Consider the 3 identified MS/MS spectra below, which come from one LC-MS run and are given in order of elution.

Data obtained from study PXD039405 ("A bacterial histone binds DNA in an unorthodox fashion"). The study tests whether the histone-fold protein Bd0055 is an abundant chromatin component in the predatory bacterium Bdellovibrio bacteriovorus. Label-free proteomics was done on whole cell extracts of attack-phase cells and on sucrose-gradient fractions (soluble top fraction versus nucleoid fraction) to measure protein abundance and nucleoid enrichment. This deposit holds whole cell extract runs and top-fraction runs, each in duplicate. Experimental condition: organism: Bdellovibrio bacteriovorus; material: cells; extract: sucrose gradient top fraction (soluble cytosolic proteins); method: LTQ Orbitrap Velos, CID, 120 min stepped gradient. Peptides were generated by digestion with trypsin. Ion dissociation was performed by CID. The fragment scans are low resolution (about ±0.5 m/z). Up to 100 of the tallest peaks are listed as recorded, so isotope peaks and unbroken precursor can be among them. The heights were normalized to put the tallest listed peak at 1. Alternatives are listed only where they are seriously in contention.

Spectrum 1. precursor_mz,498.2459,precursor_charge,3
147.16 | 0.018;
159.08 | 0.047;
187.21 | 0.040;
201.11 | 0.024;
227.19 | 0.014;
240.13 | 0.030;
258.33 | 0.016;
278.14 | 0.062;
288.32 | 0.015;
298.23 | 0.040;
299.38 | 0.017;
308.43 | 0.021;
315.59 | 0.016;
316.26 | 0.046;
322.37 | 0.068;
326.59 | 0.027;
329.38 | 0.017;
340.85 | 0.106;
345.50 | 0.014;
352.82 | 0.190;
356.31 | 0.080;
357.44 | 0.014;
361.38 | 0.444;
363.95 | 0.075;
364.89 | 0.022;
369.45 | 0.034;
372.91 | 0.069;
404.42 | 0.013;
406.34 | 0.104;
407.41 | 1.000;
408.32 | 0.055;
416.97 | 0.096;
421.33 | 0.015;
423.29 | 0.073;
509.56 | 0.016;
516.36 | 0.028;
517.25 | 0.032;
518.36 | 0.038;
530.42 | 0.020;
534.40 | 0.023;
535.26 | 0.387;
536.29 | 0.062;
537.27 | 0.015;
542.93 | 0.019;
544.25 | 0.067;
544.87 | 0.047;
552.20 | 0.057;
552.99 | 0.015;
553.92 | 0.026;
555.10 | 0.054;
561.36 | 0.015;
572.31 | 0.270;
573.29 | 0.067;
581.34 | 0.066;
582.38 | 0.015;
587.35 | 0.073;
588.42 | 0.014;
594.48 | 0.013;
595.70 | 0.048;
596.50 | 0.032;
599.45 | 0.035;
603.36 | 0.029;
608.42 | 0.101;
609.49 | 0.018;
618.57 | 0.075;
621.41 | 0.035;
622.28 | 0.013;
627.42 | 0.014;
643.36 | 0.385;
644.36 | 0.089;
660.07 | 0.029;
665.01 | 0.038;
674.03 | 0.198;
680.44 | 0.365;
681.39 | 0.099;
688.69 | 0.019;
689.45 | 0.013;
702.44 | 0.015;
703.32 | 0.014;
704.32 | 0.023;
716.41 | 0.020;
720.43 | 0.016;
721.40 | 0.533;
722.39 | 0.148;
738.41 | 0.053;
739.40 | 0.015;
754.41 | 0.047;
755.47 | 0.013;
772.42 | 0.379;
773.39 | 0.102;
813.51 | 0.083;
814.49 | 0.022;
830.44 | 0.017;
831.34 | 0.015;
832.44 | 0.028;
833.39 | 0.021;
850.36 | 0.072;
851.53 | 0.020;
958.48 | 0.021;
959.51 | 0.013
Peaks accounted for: 721.40 is y5, 361.38 is y5^2, 535.26 is y4, 643.36 is b7, 772.42 is b8, 572.31 is b6, 674.03 is b12^2 or y12-H2O^2, 722.39 is y5 13C, 406.34 is y3, 773.39 is b8 13C, 608.42 is b11^2, 416.97 is y6-H2O^2, 644.36 is b7 13C, 356.31 is b4, 850.36 is y6, 322.37 is b7^2, 573.29 is b6 13C, 536.29 is y4 13C, 278.14 is y2, 754.41 is b8-H2O, 159.08 is Imm-W, 517.25 is y4-H2O, 832.44 is y6-H2O, 704.32 is y5-NH3, 958.48 is b9, 851.53 is y6 13C, 357.44 is b4 13C, 959.51 is b9 13C, 755.47 is b8-H2O 13C
Match: KGGLTDAEWEQMK
Match confidence: 0.90
Formula: C64H101N17O22S | Calculated mass: 1491.7028 Da | Precursor mass error: +8.8 ppm | Intensity explained: 51% | Observed mass: 1491.716 Da | Order not shown by the fragments: K1-L4, T5-D6, M12-K13

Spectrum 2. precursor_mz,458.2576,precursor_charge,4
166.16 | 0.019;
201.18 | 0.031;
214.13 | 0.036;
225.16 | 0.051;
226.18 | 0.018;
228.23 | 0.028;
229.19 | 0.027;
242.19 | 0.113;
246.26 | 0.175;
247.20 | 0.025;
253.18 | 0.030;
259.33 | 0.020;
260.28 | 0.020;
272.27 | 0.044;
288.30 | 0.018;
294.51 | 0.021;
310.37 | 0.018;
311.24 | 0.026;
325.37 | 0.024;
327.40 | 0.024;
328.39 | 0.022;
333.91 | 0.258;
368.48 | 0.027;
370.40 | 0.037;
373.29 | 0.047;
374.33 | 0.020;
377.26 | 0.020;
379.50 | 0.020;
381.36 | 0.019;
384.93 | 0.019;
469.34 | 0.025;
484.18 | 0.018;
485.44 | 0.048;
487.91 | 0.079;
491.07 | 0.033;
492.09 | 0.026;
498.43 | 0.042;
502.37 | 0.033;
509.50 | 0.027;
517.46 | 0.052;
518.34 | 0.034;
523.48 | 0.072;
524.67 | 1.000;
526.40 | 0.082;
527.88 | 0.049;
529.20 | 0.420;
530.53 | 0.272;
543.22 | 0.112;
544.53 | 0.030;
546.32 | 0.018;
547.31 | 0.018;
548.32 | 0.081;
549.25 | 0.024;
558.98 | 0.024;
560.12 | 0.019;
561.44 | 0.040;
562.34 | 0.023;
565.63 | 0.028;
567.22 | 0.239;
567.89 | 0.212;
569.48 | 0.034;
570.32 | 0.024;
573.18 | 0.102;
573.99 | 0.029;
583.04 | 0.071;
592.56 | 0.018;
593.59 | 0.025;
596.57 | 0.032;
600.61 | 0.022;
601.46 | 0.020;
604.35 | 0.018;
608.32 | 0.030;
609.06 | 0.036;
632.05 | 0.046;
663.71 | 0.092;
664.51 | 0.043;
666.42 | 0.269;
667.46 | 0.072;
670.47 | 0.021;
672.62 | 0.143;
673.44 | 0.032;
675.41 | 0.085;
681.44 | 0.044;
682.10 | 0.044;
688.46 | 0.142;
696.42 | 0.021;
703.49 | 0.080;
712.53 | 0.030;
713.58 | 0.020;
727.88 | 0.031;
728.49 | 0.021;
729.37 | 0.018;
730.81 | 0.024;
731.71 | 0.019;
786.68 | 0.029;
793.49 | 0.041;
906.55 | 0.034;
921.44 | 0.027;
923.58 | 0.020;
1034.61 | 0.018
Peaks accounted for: 524.67 is y15-H2O^3, 529.20 is b15^3, 530.53 is y15^3, 666.42 is y6, 333.91 is y6^2, 567.22 is y16-H2O^3, 246.26 is y2, 672.62 is y13-H2O^2, 242.19 is b2, 573.18 is y16^3, 526.40 is b10^2, 667.46 is y6 13C, 681.44 is y13^2, 370.40 is b3, 569.48 is y5, 469.34 is b4
Match: IQQVVAHAFGIPAHDVK
Match confidence: 0.99
Formula: C84H132N24O22 | Calculated mass: 1828.9948 Da | Precursor mass error: +3.5 ppm | Intensity explained: 52% | Protein match: Xanthine dehydrogenase molybdopterin binding subunit (B9G79_06135, A0A1Z3N6T1) | Observed mass: 1829.001 Da | Order not shown by the fragments: V5-G10, A13-D15, V16-K17

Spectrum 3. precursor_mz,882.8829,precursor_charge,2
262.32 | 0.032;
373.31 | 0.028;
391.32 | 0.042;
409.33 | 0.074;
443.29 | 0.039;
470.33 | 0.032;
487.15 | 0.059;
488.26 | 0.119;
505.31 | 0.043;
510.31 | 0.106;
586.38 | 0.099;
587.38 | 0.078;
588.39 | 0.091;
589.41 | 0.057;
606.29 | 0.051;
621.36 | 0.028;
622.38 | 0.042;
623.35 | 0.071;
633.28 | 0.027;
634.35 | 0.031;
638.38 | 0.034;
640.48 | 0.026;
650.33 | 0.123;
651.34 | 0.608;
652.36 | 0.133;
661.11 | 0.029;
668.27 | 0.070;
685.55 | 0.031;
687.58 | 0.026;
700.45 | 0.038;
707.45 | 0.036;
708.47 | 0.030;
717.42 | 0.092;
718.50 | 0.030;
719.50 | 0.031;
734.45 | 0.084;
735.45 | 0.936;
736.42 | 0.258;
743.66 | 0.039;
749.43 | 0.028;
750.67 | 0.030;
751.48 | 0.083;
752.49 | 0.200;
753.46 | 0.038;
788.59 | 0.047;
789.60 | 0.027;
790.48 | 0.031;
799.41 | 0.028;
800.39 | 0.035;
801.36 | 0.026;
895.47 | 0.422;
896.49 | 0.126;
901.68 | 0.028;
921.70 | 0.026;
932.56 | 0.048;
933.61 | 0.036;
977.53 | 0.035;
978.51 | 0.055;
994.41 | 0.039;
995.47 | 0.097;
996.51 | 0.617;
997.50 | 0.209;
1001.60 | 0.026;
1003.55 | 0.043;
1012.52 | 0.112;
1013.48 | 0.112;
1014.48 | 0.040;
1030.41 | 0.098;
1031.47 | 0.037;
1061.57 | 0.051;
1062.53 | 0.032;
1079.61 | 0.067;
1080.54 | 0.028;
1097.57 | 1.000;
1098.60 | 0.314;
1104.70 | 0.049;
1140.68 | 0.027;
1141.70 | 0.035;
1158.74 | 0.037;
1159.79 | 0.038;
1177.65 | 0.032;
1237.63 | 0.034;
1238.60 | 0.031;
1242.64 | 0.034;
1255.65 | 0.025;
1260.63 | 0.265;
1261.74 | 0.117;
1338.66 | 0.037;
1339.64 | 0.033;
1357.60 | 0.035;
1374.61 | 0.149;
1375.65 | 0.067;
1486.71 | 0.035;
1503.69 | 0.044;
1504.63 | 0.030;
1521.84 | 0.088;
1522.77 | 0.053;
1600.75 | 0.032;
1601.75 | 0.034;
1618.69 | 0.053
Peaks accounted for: 1097.57 is y9, 735.45 is y6, 996.51 is y8, 651.34 is b5-NH3, 895.47 is y7, 1098.60 is y9 13C, 1260.63 is y10, 736.42 is y6 13C, 997.50 is y8 13C, 752.49 is b6-NH3 or y12-H2O^2, 1374.61 is y11, 652.36 is b5-NH3 13C, 896.49 is y7 13C, 650.33 is b5-H2O, 488.26 is b4-NH3, 1261.74 is y10 13C, 1012.52 is b8-H2O, 510.31 is y4, 1030.41 is b8, 717.42 is y6-H2O, 1521.84 is y12, 751.48 is b6-H2O, 409.33 is y3, 668.27 is b5, 1079.61 is y9-H2O, 1375.65 is y11 13C, 978.51 is y8-H2O, 1522.77 is y12 13C, 1618.69 is b13, 505.31 is b4, 1031.47 is b8 13C, 1338.66 is b11-H2O, 1486.71 is b12-NH3, 1357.60 is y11-NH3, 1601.75 is b13-NH3, 638.38 is y5, 1237.63 is b10-H2O, 1242.64 is y10-H2O, 1600.75 is b13-H2O, 262.32 is y2, 373.31 is b3-H2O, 621.36 is y5-NH3, 1255.65 is b10
Match: QDFNYTTC[Carbamidomethyl]PQTFDK
Match confidence: 0.99
Formula: C77H109N19O27S | Calculated mass: 1763.7461 Da | Precursor mass error: +2.9 ppm | Intensity explained: 75% | Protein match: PLD phosphodiesterase domain-containing protein (B9G79_12495, A0A1Z3NA63) | Observed mass: 1763.751 Da | Order not shown by the fragments: Q1-D2